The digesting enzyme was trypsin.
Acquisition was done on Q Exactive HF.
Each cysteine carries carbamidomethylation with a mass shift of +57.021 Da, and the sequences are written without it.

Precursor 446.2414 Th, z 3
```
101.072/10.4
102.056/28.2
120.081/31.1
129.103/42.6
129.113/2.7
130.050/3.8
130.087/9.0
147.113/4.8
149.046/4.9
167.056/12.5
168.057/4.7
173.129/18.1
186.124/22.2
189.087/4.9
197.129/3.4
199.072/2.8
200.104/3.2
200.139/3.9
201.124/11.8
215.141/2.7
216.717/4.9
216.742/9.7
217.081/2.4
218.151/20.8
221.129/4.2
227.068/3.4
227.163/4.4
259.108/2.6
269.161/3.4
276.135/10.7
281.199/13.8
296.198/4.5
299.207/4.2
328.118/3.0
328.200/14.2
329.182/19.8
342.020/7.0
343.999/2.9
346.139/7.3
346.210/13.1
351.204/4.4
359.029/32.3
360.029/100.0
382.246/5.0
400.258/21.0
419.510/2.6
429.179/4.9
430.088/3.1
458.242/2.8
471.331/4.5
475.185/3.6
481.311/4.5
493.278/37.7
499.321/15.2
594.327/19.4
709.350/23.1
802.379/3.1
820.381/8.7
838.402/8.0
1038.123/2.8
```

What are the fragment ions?
147.113  y1 +K
218.151  y2 +A
346.210  y3 +Q
493.278  y4 +F
594.327  y5 +T
709.350  y6 +D
838.402  y7 +E
186.124  b2 +GK
299.207  b3 +I
400.258  b4 +T
499.321  b5 +V
129.103  y1-H2O
130.087  y1-NH3
200.139  y2-H2O
201.124  y2-NH3
328.200  y3-H2O
329.182  y3-NH3
820.381  y7-H2O
281.199  b3-H2O
382.246  b4-H2O
481.311  b5-H2O
471.331  a5
189.087  DT-CO internal
197.129  IT-H2O internal
199.072  DT-H2O internal
200.104  QA internal
215.141  IT internal
217.081  DT internal
276.135  FQ internal
101.072  immonium Q
102.056  immonium E
120.081  immonium F

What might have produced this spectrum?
{"GKITVEDTFQAK": 0.99}

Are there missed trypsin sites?
Uncut after K2; total 1.

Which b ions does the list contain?
b2, b3, b4 and b5.

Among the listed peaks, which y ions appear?
y1, y2, y3, y4, y5, y6 and y7.

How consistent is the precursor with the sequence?
The error is -0.8 ppm, given a calculated m/z of 446.2418.